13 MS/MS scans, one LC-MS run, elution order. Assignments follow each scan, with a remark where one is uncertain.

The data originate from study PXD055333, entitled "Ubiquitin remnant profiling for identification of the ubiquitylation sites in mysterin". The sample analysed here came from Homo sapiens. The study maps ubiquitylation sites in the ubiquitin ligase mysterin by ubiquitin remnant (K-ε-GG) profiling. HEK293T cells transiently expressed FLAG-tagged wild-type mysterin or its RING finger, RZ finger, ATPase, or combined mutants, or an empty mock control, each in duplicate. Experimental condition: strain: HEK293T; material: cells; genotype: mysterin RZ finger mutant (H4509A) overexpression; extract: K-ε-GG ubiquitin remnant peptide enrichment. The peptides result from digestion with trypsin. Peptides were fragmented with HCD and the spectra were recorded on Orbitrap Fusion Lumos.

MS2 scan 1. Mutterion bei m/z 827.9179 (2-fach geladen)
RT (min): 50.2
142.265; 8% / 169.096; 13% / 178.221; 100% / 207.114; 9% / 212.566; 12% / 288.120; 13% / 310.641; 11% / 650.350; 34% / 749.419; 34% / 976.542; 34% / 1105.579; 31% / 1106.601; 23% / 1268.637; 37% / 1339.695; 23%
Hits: {"VSEAYENLVK[+114.0429]SSSK": "85%", "VSEAYENLVKSSSK[+114.0429]": "5%"}
The doubt is over which residue is modified.
Fragment ions, taking the likeliest candidate: 169.096 b2-H2O, 288.120 internal SEA, 650.350 y5, 749.419 y6, 976.542 y8, 1105.579 y9, 1268.637 y10, 1339.695 y11

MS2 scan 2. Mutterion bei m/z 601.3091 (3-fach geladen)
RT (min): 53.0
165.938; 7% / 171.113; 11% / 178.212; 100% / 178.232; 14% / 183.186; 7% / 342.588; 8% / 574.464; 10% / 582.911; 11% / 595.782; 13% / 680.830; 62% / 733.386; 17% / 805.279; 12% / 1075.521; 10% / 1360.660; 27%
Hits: {"VASALPGMENVQEK[+114.0429]SK": "85%"}
Fragment ions: 171.113 b2, 680.830 y11++, 733.386 y5, 1075.521 y8, 1360.660 y11

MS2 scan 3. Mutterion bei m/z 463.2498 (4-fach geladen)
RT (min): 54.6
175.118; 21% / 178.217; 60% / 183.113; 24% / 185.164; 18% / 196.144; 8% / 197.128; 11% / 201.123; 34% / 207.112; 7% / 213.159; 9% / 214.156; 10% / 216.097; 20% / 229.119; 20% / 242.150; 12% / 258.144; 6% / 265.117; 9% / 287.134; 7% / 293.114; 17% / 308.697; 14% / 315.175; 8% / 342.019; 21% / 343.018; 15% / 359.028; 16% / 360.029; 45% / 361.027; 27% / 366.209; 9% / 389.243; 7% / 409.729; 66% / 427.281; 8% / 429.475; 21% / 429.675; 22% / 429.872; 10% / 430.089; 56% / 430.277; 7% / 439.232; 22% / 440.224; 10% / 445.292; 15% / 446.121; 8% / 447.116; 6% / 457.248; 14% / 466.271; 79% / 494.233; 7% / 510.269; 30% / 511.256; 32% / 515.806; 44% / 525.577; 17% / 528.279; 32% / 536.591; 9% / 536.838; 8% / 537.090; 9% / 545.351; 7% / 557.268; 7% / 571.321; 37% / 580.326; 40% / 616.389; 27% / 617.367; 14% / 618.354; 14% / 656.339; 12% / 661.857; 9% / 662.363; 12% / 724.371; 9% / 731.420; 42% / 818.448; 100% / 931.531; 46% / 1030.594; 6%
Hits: {"QISQAYEVLSDAK[+114.0429]KR": "65%", "QISQAYEVLSDAKK[+114.0429]R": "35%"}
The doubt is over which residue is modified.
Fragment ions, taking the likeliest candidate: 175.118 y1, 183.113 internal IS-H2O, 185.164 internal VL-CO, 201.123 internal IS, 213.159 internal VL, 214.156 a2, 216.097 internal SQ, 229.119 internal EV, 242.150 b2, 265.117 internal YE-CO, 287.134 internal SQA, 293.114 internal YE, 308.697 y4++, 366.209 y5++, 409.729 y6++, 439.232 b4-H2O, 466.271 y7++, 510.269 b5-H2O, 511.256 b5-NH3, 515.806 y8++, 528.279 b5, 545.351 y3, 571.321 y9-H2O++, 580.326 y9++, 616.389 y4, 661.857 y10++, 662.363 y10++ isotope, 731.420 y5, 818.448 y6, 931.531 y7, 1030.594 y8

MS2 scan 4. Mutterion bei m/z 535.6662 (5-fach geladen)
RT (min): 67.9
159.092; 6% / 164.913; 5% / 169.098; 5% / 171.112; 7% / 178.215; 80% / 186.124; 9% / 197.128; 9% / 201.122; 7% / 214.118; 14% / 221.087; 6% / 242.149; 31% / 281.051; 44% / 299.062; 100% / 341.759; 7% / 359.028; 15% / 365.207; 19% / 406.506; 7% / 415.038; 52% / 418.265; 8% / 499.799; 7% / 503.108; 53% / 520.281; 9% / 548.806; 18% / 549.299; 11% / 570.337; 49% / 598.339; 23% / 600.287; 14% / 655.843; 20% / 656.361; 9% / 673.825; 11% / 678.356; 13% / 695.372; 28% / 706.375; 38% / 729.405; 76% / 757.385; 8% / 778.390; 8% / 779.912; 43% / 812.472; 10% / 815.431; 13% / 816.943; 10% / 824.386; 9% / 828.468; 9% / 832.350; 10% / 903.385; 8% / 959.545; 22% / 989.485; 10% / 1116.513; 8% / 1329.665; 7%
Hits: {"VNESSHYDLAFTDVHFK[+114.0429]PGQIR": "90%"}
Fragment ions: 186.124 a2, 214.118 b2, 520.281 y12+++, 548.806 y8++, 570.337 y5, 598.339 y9++, 706.375 y11++, 779.912 y12++, 812.472 y6, 815.431 y13++, 959.545 y7

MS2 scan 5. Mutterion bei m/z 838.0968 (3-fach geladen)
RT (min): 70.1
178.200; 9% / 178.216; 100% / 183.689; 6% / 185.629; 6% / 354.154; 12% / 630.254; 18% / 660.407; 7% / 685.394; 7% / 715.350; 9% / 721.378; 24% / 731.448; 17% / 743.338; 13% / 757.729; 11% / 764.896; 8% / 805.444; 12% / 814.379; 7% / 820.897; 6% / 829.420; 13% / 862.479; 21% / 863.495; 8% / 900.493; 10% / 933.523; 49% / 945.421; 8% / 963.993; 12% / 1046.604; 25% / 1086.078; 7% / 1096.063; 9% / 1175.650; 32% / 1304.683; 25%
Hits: {"GNATK[+114.0429]EYMESLQLKPGEVIYK": "90%"}
Fragment ions: 715.350 b6, 805.444 y7, 933.523 y8, 963.993 y16++, 1046.604 y9

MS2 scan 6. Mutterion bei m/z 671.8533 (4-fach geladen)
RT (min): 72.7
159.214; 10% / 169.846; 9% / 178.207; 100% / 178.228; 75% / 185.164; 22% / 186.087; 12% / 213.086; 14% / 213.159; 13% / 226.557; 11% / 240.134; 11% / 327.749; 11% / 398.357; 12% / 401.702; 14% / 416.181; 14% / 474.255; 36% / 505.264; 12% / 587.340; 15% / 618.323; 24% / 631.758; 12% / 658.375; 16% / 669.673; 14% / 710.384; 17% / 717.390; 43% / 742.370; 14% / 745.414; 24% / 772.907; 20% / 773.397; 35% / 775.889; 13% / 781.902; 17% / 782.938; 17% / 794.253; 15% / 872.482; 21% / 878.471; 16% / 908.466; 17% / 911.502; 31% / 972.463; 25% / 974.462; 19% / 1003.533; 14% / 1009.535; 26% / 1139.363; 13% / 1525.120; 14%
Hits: {"GQEK[+114.0429]PLQNIEPDLVHHLTFQAR": "90%"}
Fragment ions: 186.087 b2, 505.264 b8++, 717.390 y12++, 772.907 y13-H2O++, 773.397 y13-NH3++, 781.902 y13++, 872.482 y7, 1009.535 y8

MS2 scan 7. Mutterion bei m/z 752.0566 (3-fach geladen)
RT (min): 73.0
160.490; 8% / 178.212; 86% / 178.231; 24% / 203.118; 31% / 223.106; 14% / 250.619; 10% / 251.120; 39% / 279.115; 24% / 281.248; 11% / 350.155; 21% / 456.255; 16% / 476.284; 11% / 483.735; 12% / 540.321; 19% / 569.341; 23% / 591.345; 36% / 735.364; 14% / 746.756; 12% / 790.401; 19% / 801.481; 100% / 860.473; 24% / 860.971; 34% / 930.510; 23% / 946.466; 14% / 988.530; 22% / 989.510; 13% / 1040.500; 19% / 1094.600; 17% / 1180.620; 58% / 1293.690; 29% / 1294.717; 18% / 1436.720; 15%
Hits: {"FMAANPSK[+114.0429]ISYEPITTTLR": "90%"}
Fragment ions: 251.120 a2, 279.115 b2, 350.155 b3, 591.345 y5, 801.481 y7, 860.473 y14++, 860.971 y14++ isotope, 930.510 y8, 988.530 y17++, 1180.620 y10, 1293.690 y11

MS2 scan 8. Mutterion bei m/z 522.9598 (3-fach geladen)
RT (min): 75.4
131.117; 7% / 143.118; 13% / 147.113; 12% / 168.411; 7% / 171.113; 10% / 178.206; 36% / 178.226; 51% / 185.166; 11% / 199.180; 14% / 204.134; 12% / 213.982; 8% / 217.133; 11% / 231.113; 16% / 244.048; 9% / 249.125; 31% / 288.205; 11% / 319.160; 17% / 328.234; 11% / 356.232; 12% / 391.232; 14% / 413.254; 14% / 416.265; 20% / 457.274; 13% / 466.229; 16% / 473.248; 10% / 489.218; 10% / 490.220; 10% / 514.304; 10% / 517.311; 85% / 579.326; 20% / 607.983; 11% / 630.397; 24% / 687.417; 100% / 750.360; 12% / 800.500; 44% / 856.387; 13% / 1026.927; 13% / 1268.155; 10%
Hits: {"EFFTK[+114.0429]LGITQLR": "99%"}
Fragment ions: 143.118 internal LG-CO, 171.113 internal LG, 249.125 a2, 288.205 y2, 328.234 internal K[+114.0429]L-CO, 356.232 internal K[+114.0429]L, 413.254 internal K[+114.0429]LG, 416.265 y3, 514.304 internal TK[+114.0429]LG, 517.311 y4, 630.397 y5, 687.417 y6, 800.500 y7

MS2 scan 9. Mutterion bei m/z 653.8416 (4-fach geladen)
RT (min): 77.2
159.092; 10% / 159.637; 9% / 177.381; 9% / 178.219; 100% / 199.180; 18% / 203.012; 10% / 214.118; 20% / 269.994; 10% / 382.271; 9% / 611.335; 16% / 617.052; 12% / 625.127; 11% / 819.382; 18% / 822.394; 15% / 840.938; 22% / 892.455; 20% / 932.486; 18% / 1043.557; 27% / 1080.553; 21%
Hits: {"GFLKEEDLTEKK[+114.0429]PWWWHLR": "30%", "GFLKEEDLTEK[+114.0429]KPWWWHLR": "30%"}
The doubt is over which residue is modified.
Fragment ions, taking the likeliest candidate: 159.092 imm(W), 611.335 y4, 819.382 b7, 840.938 y11++, 932.486 b8, 1080.553 y7

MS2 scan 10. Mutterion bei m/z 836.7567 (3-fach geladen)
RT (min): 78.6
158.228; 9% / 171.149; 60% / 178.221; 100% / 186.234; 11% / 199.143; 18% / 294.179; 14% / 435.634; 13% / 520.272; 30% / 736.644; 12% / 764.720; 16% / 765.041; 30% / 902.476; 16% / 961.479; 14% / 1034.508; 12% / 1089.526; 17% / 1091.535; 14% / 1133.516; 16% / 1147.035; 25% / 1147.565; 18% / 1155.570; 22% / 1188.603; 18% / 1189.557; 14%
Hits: {"VVQDTYQIMK[+114.0429]VEGHVFPEFK": "90%"}
Fragment ions: 171.149 a2, 199.143 b2, 294.179 y2, 520.272 y4, 1034.508 b17-H2O++, 1089.526 y9, 1091.535 y17++, 1147.035 y18-NH3++, 1155.570 y18++, 1188.603 y10

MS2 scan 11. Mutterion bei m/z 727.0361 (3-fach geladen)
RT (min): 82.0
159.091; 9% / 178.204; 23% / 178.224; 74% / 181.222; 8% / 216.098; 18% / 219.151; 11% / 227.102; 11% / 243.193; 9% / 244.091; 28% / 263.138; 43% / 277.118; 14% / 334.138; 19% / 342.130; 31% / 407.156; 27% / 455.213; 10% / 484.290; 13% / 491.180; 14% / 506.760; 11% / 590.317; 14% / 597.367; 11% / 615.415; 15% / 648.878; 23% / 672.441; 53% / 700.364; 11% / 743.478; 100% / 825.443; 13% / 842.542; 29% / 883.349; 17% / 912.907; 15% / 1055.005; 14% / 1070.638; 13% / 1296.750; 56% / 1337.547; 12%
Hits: {"NEYFEAEPEDLVAGIK[+114.0429]IK": "85%"}
Fragment ions: 216.098 a2, 227.102 internal EP, 244.091 b2, 277.118 internal FE, 342.130 internal PED, 407.156 b3, 455.213 internal PEDL, 484.290 internal AGIK[+114.0429], 615.415 y4, 648.878 y11++, 672.441 y5, 743.478 y6, 842.542 y7, 883.349 b7, 1070.638 y9, 1296.750 y11, 1337.547 b11

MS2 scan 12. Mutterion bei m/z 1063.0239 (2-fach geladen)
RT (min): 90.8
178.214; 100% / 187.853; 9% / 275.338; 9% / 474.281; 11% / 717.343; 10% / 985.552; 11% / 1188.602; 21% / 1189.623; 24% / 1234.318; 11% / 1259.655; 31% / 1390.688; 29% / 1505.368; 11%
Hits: {"DYLETLMASQK[+114.0429]AADWIR": "90%"}
Fragment ions: 474.281 y3, 717.343 b6-H2O, 1188.602 y9, 1259.655 y10, 1390.688 y11

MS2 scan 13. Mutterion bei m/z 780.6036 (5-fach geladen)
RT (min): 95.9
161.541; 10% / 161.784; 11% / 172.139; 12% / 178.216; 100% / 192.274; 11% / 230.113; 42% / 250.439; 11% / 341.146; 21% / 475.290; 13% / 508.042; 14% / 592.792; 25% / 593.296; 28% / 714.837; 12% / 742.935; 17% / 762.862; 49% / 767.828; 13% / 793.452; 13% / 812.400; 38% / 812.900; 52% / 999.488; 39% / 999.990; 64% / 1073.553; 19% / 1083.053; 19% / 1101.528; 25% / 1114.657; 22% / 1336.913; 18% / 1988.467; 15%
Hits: {"KKEPVGDDESVPENVLSFDDLTADALANLK[+114.0429]VSQIK": "60%"}
Fragment ions: 341.146 internal PEN, 475.290 y4, 592.792 b11++, 593.296 b11++ isotope, 742.935 y13++, 762.862 b14++, 793.452 y14++, 812.400 b15++, 812.900 b15++ isotope, 1073.553 y19-NH3++, 1114.657 y9